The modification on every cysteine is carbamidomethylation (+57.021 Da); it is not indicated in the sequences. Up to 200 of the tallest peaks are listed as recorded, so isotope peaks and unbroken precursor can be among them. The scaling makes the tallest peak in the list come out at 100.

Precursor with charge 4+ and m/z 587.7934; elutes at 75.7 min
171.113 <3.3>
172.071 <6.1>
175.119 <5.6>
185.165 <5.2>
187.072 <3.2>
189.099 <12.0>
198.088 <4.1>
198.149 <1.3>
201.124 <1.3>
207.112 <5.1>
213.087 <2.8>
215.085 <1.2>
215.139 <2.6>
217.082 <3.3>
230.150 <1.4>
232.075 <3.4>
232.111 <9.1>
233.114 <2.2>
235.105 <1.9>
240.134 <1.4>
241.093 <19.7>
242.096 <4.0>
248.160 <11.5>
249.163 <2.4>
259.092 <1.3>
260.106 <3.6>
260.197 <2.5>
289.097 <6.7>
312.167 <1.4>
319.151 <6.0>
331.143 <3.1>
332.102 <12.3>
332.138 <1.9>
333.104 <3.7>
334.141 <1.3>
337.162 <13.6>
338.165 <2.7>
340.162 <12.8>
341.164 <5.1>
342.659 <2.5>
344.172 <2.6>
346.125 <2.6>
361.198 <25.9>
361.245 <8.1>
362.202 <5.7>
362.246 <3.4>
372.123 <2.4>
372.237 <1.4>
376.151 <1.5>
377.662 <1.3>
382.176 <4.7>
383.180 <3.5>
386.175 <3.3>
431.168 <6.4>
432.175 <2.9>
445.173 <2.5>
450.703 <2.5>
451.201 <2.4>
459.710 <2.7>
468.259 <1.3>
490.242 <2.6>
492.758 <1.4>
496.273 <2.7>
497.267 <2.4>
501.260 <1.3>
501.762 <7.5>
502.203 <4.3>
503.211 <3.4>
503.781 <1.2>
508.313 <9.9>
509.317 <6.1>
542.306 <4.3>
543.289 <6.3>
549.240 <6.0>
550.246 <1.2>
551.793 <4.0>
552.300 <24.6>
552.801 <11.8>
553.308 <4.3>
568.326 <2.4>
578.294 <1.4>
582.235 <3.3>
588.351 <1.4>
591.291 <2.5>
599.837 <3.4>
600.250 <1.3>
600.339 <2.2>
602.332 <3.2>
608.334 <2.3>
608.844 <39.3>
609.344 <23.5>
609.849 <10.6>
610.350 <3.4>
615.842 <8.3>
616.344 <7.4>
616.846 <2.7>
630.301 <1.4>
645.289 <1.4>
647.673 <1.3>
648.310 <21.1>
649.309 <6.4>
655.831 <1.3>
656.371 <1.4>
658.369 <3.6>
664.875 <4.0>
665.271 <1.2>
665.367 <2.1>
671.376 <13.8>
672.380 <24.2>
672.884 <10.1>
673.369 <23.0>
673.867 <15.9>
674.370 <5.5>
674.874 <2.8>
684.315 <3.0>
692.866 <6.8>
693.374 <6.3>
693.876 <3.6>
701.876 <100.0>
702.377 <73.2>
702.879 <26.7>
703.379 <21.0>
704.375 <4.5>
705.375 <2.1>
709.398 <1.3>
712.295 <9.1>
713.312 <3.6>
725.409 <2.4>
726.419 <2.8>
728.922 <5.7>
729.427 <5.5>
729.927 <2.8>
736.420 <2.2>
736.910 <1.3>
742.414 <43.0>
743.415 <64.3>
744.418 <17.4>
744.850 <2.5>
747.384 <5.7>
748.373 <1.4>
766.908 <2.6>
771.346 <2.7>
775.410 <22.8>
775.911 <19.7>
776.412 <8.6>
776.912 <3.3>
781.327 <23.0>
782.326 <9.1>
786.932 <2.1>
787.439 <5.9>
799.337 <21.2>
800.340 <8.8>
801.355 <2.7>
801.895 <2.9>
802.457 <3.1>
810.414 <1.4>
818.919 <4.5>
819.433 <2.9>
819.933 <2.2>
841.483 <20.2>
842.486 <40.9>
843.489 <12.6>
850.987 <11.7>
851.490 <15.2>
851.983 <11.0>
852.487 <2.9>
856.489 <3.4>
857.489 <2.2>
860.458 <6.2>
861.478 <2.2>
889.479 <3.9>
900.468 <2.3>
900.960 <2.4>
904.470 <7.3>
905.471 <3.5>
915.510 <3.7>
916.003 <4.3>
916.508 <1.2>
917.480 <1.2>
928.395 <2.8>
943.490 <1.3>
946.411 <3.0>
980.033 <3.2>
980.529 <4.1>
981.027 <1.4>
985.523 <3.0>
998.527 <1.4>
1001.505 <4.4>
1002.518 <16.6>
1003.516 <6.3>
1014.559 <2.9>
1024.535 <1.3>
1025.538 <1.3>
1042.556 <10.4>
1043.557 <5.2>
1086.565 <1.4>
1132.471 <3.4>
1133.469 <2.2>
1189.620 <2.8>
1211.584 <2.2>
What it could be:
- AQHPDYSFGELSRLVGTEWR, probability 0.99
Molecular formula: C105H154N30O32 | Calculated mass: 2347.1345 Da | Intensity explained: 49% | Protein: Protein polybromo-1 (PBRM1, Q86U86) | Position in protein: 1399-1418 | Taxon: Homo sapiens
Marked peaks: 175.119: y(1) | 187.072: GE internal | 201.124: LS internal | 207.112: SF-CO internal | 213.087: PD internal | 235.105: SF internal | 319.151: b(3)-H2O | 334.141: FGE internal | 337.162: b(3) | 338.165: b(3) isotope | 344.172: y(2)-NH3 | 361.198: y(2) | 362.202: y(2) isotope | 376.151: PDY internal | 468.259: y(12)+++ | 490.242: y(3) | 543.289: y(9)-H2O++ | 549.240: b(5) | 550.246: b(5) isotope | 552.300: y(9)++ | 552.801: y(9)++ isotope | 553.308: y(9)++ 2nd isotope | 591.291: y(4) | 599.837: y(10)-H2O++ | 600.339: y(10)-H2O++ isotope | 608.844: y(10)++ | 609.344: y(10)++ isotope | 609.849: y(10)++ 2nd isotope | 610.350: y(10)++ 3rd isotope | 630.301: y(5)-H2O | 648.310: y(5) | 649.309: y(5) isotope | 673.369: y(11)++ | 673.867: y(11)++ isotope | 674.370: y(11)++ 2nd isotope | 674.874: y(11)++ 3rd isotope | 684.315: a(6) | 692.866: y(12)-H2O++ | 693.374: y(12)-H2O++ isotope | 693.876: y(12)-H2O++ 2nd isotope | 701.876: y(12)++ | 702.377: y(12)++ isotope | 702.879: y(12)++ 2nd isotope | 703.379: y(12)++ 3rd isotope | 712.295: b(6) | 744.850: b(13)++ | 747.384: y(6) | 766.908: y(13)-NH3++ | 771.346: a(7) | 775.410: y(13)++ | 775.911: y(13)++ isotope | 776.412: y(13)++ 2nd isotope | 776.912: y(13)++ 3rd isotope | 781.327: b(7)-H2O | 782.326: b(7)-H2O isotope | 799.337: b(7) | 800.340: b(7) isotope | 810.414: y(14)-NH3++ | 818.919: y(14)++ | 860.458: y(7) | 900.468: y(15)++ | 928.395: b(8)-H2O | 946.411: b(8) | 1086.565: y(9)-NH3 | 1132.471: b(10) | 1133.469: b(10) isotope

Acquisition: Species sampled: Homo sapiens. The sample: strain: U2OS; treatment: hydroxyurea; time: 24 h; extract: His10-SUMO-2 conjugate purification (denaturing). Digestion enzyme: trypsin. Note that fragmentation was by HCD.